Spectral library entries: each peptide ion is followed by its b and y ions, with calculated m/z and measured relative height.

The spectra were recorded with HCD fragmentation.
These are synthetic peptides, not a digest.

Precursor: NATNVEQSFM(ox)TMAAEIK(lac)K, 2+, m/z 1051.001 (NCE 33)
147.113|0.25 y1
186.087|0.71 b2
287.135|0.29 b3
347.229|1.00 y2
401.178|0.39 b4
460.313|0.46 y3
500.246|0.50 b5
589.356|0.52 y4
629.289|0.10 b6
660.393|0.48 y5
731.430|0.44 y6
757.348|0.09 b7
862.470|0.26 y7
963.518|0.42 y8
1110.553|0.24 y9
1257.622|0.17 y10
1344.654|0.33 y11
1472.712|0.18 y12
1601.755|0.31 y13

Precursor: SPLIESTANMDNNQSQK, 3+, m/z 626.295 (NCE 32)
138.089|0.01 y2 2+
147.113|0.61 y1
185.092|0.33 b2
275.171|0.18 y2
298.176|0.40 b3
362.203|0.43 y3
411.260|0.55 b4
490.262|0.22 y4
540.303|0.30 b5
604.305|0.20 y5
627.335|1.00 b6
718.348|0.73 y6
728.383|0.13 b7
799.420|0.30 b8
833.375|0.85 y7
895.423|0.01 y16 2+
964.415|0.15 y8
1078.458|0.05 y9
1159.530|0.01 b11
1273.573|0.02 b12

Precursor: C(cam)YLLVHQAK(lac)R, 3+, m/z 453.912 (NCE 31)
175.119|0.22 y1
223.640|0.01 y3 2+
287.669|0.01 y4 2+
324.101|0.01 b2
356.198|1.00 y5 2+
375.235|0.08 y2
393.702|0.03 b6 2+
405.733|0.52 y6 2+
446.272|0.33 y3
457.731|0.01 b7 2+
462.275|0.46 y7 2+
518.817|0.78 y8 2+
550.269|0.01 b4
574.331|0.71 y4
600.348|0.24 y9 2+
711.390|0.58 y5
786.397|0.01 b6
810.458|0.23 y6
923.542|0.07 y7
1036.626|0.01 y8

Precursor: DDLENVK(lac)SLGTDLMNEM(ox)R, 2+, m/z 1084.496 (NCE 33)
175.119|0.50 y1
231.061|0.32 b2
322.154|0.20 y2
344.145|0.47 b3
473.188|0.46 b4
565.240|0.22 y4
587.231|0.39 b5
686.299|0.64 b6
696.280|0.20 y5
809.364|0.32 y6
886.415|0.14 b7
924.391|0.21 y7
1025.439|0.24 y8
1082.460|0.96 y9
1195.545|0.43 y10
1282.577|1.00 y11
1482.693|0.67 y12

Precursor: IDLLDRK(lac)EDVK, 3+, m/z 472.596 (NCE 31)
147.113|0.68 y1
229.118|0.41 b2
246.181|0.95 y2
342.202|0.07 b3
361.208|0.06 y3
423.738|0.06 y6 2+
481.251|0.11 y7 2+
490.251|0.01 y4
528.290|0.01 b8 2+
537.793|0.25 y8 2+
570.313|0.01 b5
594.335|0.59 y9 2+
635.338|0.08 b10 2+
651.849|1.00 y10 2+
690.367|0.02 y5
726.414|0.01 b6
961.495|0.01 y7
1074.579|0.02 y8

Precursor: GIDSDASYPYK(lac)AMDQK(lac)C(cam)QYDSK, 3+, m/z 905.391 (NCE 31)
147.113|0.37 y1
171.113|0.70 b2
175.090|0.07 y3 2+
234.145|1.00 y2
286.140|0.53 b3
349.172|0.64 y3
488.199|0.24 b5
512.235|0.72 y4
559.236|0.15 b6
640.294|0.12 y5
736.324|0.02 b13 2+
809.331|0.15 b8
904.895|0.11 y13 2+
1078.469|0.10 y16 2+
1269.563|0.13 b11
1340.600|0.18 b12